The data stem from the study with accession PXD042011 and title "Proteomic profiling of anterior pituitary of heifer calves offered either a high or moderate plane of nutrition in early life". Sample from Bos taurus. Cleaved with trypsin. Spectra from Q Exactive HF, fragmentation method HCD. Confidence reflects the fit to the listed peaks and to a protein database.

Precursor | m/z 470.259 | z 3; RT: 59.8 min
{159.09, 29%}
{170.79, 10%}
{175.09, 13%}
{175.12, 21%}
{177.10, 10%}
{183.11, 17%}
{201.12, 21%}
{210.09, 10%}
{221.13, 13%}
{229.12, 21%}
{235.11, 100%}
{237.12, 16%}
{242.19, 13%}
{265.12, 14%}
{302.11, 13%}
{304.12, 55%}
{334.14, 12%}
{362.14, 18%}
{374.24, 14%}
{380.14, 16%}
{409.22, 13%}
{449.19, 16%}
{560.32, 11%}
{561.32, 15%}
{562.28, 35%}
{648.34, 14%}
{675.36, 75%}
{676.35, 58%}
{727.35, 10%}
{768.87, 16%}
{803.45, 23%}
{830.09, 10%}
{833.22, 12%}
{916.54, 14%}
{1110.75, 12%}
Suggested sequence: IDTYLKLLNC[Carbamidomethyl]R
Confidence: near certain
Elemental formula: C62H105N17O18S
Calculated monoisotopic mass: 1407.7544 Da
Intensity explained: 35%
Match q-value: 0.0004
Residues the ladder does not order: T3-Y4, N9-C10
Matched peaks:
{159.09, 29%} unknown
{170.79, 10%} unknown
{175.09, 13%} unknown
{175.12, 21%} y1
{177.10, 10%} unknown
{183.11, 17%} unknown
{201.12, 21%} a2
{210.09, 10%} unknown
{221.13, 13%} unknown
{229.12, 21%} b2
{235.11, 100%} unknown
{237.12, 16%} unknown
{242.19, 13%} unknown
{265.12, 14%} unknown
{302.11, 13%} unknown
{304.12, 55%} unknown
{334.14, 12%} unknown
{362.14, 18%} internal DTY-H2O
{374.24, 14%} unknown
{380.14, 16%} internal DTY
{409.22, 13%} unknown
{449.19, 16%} y3
{560.32, 11%} unknown
{561.32, 15%} unknown
{562.28, 35%} y4
{648.34, 14%} y10++
{675.36, 75%} y5
{676.35, 58%} unknown
{727.35, 10%} unknown
{768.87, 16%} unknown
{803.45, 23%} y6
{830.09, 10%} unknown
{833.22, 12%} unknown
{916.54, 14%} y7
{1110.75, 12%} unknown